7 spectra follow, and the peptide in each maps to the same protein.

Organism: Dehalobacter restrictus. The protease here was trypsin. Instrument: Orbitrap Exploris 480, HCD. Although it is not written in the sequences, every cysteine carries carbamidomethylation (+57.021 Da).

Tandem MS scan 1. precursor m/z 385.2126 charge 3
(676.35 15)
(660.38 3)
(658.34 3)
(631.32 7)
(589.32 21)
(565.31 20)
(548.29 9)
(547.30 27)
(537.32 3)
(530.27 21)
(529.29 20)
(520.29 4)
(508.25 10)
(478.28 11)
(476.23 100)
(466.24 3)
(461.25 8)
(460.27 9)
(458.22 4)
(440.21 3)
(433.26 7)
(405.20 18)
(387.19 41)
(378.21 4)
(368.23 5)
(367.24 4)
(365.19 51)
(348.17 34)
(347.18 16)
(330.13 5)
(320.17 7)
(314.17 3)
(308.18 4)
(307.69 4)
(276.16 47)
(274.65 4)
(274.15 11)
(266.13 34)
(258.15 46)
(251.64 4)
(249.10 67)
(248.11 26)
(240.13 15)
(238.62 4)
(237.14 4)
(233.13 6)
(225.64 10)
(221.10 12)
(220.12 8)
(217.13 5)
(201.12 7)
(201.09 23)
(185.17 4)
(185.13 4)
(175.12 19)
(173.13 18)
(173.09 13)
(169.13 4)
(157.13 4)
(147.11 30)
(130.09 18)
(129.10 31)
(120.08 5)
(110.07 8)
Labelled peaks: y1 147.11, y2 276.16, y3 405.20, y4 476.23, y4++ 238.62, y5 589.32, y6 676.35, b2 266.13, b3 365.19, b4 478.28, b5 565.31, y1-H2O 129.10, y1-NH3 130.09, y2-H2O 258.15, y3-H2O 387.19, y4-H2O 458.22, y6-H2O 658.34, b2-H2O 248.11, b2-NH3 249.10, b3-H2O 347.18, b3-NH3 348.17, b4-H2O 460.27, b4-NH3 461.25, b5-H2O 547.30, b5-H2O++ 274.15, b5-NH3++ 274.65, b6-H2O 660.38, a5 537.32, int. LA-CO 157.13, int. AE-CO 173.09, int. LS-CO 173.13, int. LA 185.13, int. AE 201.09, int. LS 201.12, int. HV 237.14, int. LAE 314.17, int. AEE 330.13, imm. H 110.07
Hits:
1. QHVLSLAEEK (0.99)

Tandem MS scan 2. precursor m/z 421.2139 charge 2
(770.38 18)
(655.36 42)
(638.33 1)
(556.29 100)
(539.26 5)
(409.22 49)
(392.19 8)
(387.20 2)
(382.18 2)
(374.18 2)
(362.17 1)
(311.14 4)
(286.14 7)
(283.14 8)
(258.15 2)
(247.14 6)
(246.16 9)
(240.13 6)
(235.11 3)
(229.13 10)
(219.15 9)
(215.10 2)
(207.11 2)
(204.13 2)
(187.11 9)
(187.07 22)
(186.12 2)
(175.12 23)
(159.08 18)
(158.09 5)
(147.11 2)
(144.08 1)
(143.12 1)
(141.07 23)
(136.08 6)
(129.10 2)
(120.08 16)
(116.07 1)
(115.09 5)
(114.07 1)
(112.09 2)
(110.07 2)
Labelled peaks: y1 175.12, y2 246.16, y3 409.22, y4 556.29, y5 655.36, y6 770.38, b2 187.07, b3 286.14, y1-NH3 158.09, y2-NH3 229.13, y3-NH3 392.19, y4-NH3 539.26, y5-NH3 638.33, a2 159.08, a3 258.15, int. DV-CO 187.11, int. YA-CO 207.11, int. DV 215.10, int. VF-CO 219.15, int. YA 235.11, int. VF 247.14, int. FY-CO 283.14, int. FY 311.14, int. DVF 362.17, int. FYA 382.18, imm. R-NH3 112.09, imm. F 120.08, imm. Y 136.08
Hits:
1. ADVFYAR (0.99)

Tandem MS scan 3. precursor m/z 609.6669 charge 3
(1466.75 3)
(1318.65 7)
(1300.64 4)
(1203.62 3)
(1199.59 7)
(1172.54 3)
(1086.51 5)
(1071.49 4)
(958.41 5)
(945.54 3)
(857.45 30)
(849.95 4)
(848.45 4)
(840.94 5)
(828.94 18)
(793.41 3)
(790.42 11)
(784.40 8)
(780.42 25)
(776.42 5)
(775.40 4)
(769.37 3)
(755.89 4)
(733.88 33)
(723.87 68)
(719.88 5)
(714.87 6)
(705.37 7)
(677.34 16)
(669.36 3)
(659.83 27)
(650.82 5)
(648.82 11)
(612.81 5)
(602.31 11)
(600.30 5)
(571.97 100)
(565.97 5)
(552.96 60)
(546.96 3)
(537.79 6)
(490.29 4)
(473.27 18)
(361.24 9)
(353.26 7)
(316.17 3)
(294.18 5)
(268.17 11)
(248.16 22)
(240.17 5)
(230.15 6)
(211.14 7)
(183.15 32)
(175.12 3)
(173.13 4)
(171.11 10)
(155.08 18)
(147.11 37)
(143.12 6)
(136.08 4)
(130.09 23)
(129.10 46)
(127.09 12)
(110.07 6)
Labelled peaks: y1 147.11, y2 248.16, y3 361.24, y4 490.29, y8 945.54, y8++ 473.27, y9++ 537.79, y10 1203.62, y10++ 602.31, y11 1318.65, y11++ 659.83, y12++ 723.87, y13++ 780.42, y14++ 828.94, y14+++ 552.96, y15++ 857.45, y15+++ 571.97, b2 171.11, b3 268.17, b11++ 612.81, b12++ 669.36, b13 1466.75, b13++ 733.88, b14++ 790.42, b15++ 840.94, y1-H2O 129.10, y1-NH3 130.09, y2-H2O 230.15, y11-H2O 1300.64, y11-H2O++ 650.82, y12-H2O++ 714.87, y15-H2O++ 848.45, a2 143.12, a3 240.17, int. GP-CO 127.09, int. GP 155.08, int. PI-CO 183.15, int. PI 211.14
Hits:
1. IGPIKDEEGREIELTK (0.99)

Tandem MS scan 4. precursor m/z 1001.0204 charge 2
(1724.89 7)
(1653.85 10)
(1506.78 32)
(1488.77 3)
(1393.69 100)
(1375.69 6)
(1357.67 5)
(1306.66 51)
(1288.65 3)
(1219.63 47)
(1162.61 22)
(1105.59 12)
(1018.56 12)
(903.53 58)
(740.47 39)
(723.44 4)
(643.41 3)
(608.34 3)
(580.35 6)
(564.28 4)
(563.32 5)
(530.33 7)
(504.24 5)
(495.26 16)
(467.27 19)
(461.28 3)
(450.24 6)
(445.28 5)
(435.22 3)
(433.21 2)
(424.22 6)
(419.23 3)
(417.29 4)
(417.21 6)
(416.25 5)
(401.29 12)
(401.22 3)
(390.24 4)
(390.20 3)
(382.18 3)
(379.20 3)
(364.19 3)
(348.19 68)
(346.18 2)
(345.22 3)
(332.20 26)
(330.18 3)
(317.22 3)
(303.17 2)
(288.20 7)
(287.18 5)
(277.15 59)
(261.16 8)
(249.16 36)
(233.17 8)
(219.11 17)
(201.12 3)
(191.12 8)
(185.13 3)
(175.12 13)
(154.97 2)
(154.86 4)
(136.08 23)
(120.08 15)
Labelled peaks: y1 175.12, y2 288.20, y3 401.29, y4 530.33, y5 643.41, y6 740.47, y7 903.53, y8 1018.56, y9 1105.59, y10 1162.61, y11 1219.63, y12 1306.66, y13 1393.69, y14 1506.78, y15 1653.85, y16 1724.89, b2 277.15, b3 348.19, b4 495.26, b5 608.34, y6-NH3 723.44, y12-H2O 1288.65, y13-H2O 1375.69, y14-H2O 1488.77, b3-H2O 330.18, a2 249.16, a4 467.27, a5 580.35, int. LA 185.13, int. AF-CO 191.12, int. LS 201.12, int. AF 219.11, int. FL-CO 233.17, int. FL 261.16, int. LAF 332.20, int. AFLS 419.23, int. FLSS 435.22, int. LAFL 445.28, imm. F 120.08, imm. Y 136.08
Hits:
1. YLAFLSSGGSDYPIELLR (0.99)

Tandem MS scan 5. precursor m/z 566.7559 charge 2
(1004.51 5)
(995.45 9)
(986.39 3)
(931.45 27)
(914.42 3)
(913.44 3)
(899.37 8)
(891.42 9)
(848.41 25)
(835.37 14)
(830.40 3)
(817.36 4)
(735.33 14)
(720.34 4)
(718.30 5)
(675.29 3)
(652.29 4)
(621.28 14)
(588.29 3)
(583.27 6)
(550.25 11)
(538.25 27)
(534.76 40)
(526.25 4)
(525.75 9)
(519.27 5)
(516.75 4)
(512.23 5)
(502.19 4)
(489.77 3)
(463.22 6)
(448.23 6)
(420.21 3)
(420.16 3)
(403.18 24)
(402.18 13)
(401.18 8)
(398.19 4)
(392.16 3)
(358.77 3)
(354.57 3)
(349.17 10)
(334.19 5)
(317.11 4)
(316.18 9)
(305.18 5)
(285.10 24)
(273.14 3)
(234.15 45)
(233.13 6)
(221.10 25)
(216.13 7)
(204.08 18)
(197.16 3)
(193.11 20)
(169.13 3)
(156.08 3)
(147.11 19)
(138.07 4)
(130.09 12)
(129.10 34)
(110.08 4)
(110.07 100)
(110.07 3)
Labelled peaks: y1 147.11, y2 234.15, y3 349.17, y4 463.22, y5 550.25, y6 621.28, y7 735.33, y8 848.41, y9 995.45, b2 285.10, b3 398.19, b4 512.23, b5 583.27, b8 899.37, y1-H2O 129.10, y1-NH3 130.09, y2-H2O 216.13, y7-NH3 718.30, y8-H2O 830.40, y9-CH4SO 931.45, b2-CH4SO 221.10, b3-CH4SO 334.19, b4-CH4SO 448.23, b5-CH4SO 519.27, b6-H2O 652.29, b7-CH4SO 720.34, b8-CH4SO 835.37, prec-CH4SO++ 534.76, int. SND 317.11, imm. H 110.07
Hits:
1. HM[Oxidation]INASNDSK (0.99)

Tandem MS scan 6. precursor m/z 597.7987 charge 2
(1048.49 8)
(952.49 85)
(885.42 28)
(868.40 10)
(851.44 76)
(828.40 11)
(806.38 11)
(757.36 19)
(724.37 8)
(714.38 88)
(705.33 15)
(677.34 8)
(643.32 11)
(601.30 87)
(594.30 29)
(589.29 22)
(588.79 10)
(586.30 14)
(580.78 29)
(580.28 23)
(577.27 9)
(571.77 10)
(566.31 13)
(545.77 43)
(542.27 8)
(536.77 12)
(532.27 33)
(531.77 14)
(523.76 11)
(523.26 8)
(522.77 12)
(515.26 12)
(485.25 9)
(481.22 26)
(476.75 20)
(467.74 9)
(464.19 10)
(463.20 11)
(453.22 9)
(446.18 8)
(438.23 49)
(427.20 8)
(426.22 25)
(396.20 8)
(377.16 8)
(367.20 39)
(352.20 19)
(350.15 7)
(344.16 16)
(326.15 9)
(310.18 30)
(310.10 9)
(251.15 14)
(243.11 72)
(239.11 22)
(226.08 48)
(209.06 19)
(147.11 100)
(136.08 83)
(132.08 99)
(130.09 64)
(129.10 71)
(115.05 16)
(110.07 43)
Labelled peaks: y1 147.11, y2 310.18, y3 367.20, y4 438.23, y5 601.30, y6 714.38, y7 851.44, y7++ 426.22, y8 952.49, y8++ 476.75, b2 243.11, b3 344.16, b4 481.22, b5 594.30, b6 757.36, b7 828.40, b8 885.42, b9 1048.49, y1-H2O 129.10, y1-NH3 130.09, y8-H2O++ 467.74, y9-H2O++ 531.77, y9-NH3++ 532.27, b2-NH3 226.08, b3-H2O 326.15, b4-H2O 463.20, b4-NH3 464.19, b5-NH3 577.27, b8-NH3 868.40, a4 453.22, a5 566.31, prec-H2O++ 588.79, prec-NH3++ 589.29, int. TH 239.11, int. HL 251.15, int. THL 352.20, int. HLYA 485.25, int. THLY 515.26, imm. H 110.07, imm. Y 136.08
Hits:
1. NQTHLYAGYK (0.99)

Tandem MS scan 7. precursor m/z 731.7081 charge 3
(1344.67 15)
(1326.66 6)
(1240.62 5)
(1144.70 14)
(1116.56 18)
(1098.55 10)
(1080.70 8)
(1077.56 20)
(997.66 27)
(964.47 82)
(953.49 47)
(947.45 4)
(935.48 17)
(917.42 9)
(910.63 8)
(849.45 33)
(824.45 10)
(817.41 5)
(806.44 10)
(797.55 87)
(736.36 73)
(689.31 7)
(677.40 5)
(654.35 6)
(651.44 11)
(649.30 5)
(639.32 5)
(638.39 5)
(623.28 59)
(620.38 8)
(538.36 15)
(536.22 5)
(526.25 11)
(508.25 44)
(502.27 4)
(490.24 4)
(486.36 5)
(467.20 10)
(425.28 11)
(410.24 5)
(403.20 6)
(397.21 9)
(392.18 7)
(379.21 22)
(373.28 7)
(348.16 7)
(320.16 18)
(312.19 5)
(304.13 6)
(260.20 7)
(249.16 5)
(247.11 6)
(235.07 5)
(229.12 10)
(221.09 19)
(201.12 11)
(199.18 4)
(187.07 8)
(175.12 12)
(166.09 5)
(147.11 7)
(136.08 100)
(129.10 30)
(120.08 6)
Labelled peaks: y1 175.12, y3 379.21, y4 508.25, y5 623.28, y6 736.36, y7 849.45, y8 964.47, y9 1077.56, y10 1240.62, b2 187.07, b6 638.39, b8 824.45, b9 953.49, b10 1116.56, b12 1344.67, y4-H2O 490.24, y8-NH3 947.45, b4-H2O 410.24, b6-H2O 620.38, b7-H2O 677.40, b8-H2O 806.44, b9-H2O 935.48, b10-H2O 1098.55, b12-H2O 1326.66, int. LD-CO 201.12, int. LD 229.12, int. YLD 392.18, int. PLGE 397.21, int. PLGEE 526.25, int. PLGEEY 689.31, imm. F 120.08, imm. Y 136.08
Hits:
1. EGLKPLGEEYLDILDEGFR (0.99)
Probable co-eluting peptide: YGVM[Oxidation]SIPTLLLIK (2+), giving y1 147.11, b2 221.09, y2 260.20, b3 320.16, y3 373.28, b4 467.20, y4 486.36, y7 797.55, y8 910.63, y9 997.66, y10 1144.70

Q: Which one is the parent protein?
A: Oligopeptidase F (pepF, A0A857DHE3).

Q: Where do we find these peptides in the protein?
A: QHVLSLAEEK (148-157), IGPIKDEEGREIELTK (183-198), ADVFYAR (241-247), EGLKPLGEEYLDILDEGFR (327-345), NQTHLYAGYK (403-412), HMINASNDSK (430-439), YLAFLSSGGSDYPIELLR (550-567).

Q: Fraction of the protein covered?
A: The covered part amounts to 90 of 599 residues (15%).